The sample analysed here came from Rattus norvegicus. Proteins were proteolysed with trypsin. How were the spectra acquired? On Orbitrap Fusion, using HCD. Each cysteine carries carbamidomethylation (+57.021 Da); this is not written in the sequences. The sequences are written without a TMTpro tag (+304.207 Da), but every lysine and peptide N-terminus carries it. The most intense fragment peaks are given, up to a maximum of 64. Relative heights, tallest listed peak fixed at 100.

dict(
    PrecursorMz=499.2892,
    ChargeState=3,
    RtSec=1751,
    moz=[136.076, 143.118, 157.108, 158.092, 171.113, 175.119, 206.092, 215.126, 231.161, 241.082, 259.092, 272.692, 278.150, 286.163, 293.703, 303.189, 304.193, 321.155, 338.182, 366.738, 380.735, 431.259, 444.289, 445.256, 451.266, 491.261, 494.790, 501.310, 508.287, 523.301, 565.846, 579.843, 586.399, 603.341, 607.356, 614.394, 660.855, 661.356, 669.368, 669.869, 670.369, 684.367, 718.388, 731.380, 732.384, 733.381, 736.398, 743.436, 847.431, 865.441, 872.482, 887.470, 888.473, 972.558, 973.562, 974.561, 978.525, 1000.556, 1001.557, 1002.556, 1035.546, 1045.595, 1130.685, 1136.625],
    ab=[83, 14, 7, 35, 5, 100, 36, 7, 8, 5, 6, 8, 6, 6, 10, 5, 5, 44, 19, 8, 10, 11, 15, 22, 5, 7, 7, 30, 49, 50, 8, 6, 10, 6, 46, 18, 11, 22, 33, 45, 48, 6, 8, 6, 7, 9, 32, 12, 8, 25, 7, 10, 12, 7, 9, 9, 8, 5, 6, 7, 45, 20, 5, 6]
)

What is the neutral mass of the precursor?
Evaluating 3 × (m/z − 1.00728) gives 1494.846 Da.

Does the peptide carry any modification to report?
No, none to report.

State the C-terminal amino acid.
Arginine [R].

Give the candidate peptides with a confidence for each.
{"RGIEEVGIYR": "confident"}

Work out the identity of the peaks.
175.119	y1
136.076	imm. Y
523.301	b7(2+)
508.287	y4
607.356	y5
1035.546	y9
321.155	y2-NH3
158.092	y1-NH3
736.398	y6
501.310	b2-NH3
865.441	y7
445.256	b5(2+)
1045.595	b7
338.182	y2
614.394	b3-NH3
143.118	int. GI-CO
743.436	b4-NH3
380.735	b4(2+)
978.525	y8
231.161	b1(2+)
847.431	y7-H2O
718.388	y6-H2O
491.261	y4-NH3
494.790	b6(2+)
872.482	b5-NH3
157.108	y1-H2O
259.092	int. EE
579.843	b8(2+)
451.266	y3
171.113	int. GI
241.082	int. EE-H2O

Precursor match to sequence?
The mass error is -1.4 ppm, as the calculated m/z is 499.2899.

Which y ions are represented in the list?
y1, y2, y3, y4, y5, y6, y7, y8 and y9.

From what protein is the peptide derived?
Active breakpoint cluster region-related protein (Abr, A0A0G2JTR4), residues 674 to 683.